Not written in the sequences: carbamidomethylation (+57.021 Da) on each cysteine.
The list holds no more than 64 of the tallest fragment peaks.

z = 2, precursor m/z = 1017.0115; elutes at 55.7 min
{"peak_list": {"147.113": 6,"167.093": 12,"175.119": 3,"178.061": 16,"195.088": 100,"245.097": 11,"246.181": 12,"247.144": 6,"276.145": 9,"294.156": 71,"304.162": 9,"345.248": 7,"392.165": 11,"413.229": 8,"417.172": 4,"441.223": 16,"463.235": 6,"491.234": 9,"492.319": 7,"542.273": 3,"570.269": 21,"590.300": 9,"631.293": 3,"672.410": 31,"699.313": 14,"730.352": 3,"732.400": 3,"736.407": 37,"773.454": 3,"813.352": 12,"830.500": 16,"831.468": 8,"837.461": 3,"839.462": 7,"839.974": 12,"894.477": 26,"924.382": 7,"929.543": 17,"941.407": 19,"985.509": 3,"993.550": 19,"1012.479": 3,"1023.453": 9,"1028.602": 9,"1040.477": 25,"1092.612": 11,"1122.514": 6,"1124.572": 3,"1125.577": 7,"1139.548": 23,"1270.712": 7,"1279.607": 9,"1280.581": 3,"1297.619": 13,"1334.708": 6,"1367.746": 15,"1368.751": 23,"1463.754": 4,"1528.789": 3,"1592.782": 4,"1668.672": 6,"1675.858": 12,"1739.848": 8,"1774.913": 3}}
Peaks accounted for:
  147.113 y1 +K
  246.181 y2 +V
  345.248 y3 +V
  492.319 y4 +F
  736.407 y6 +PM[Oxidation]
  837.461 y7 +T
  894.477 y8 +G
  993.550 y9 +V
  1092.612 y10 +V
  1334.708 y12 +NQ
  1463.754 y13 +E
  1592.782 y14 +E
  1739.848 y15 +F
  195.088 b2 +GH
  294.156 b3 +V
  441.223 b4 +F
  570.269 b5 +E
  699.313 b6 +E
  813.352 b7 +N
  941.407 b8 +Q
  1040.477 b9 +V
  1139.548 b10 +V
  1297.619 b12 +GT
  672.410 y6-CH4SO
  773.454 y7-CH4SO
  929.543 y9-CH4SO
  1270.712 y12-CH4SO
  1675.858 y15-CH4SO
  276.145 b3-H2O
  924.382 b8-NH3
  1023.453 b9-NH3
  1122.514 b10-NH3
  1279.607 b12-H2O
  1280.581 b12-NH3
  167.093 a2
  413.229 a4
  542.273 a5
  1012.479 a9
  245.097 PM[Oxidation] internal
  247.144 VF internal
  392.165 PM[Oxidation]F internal
  491.234 PM[Oxidation]FV internal
  590.300 PM[Oxidation]FVV internal
Likeliest peptide: GHVFEENQVVGTPM[Oxidation]FVVK (very high)
Modifications: oxidation on M14
Formula: C92H141N23O27S
Monoisotopic mass: 2032.0088 Da
Cleavages seen: 15 of 17
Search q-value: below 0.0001
Source protein: Eukaryotic translation elongation factor 2 (eEF2, P13060)
Species: Drosophila melanogaster
Precursor neutral mass: 2032.008 Da

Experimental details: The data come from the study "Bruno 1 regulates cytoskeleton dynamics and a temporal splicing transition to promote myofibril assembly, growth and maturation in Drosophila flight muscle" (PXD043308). Taxonomy: Drosophila melanogaster. The sample: material: flight muscle. Digested with trypsin. Setup: Q Exactive HF, HCD.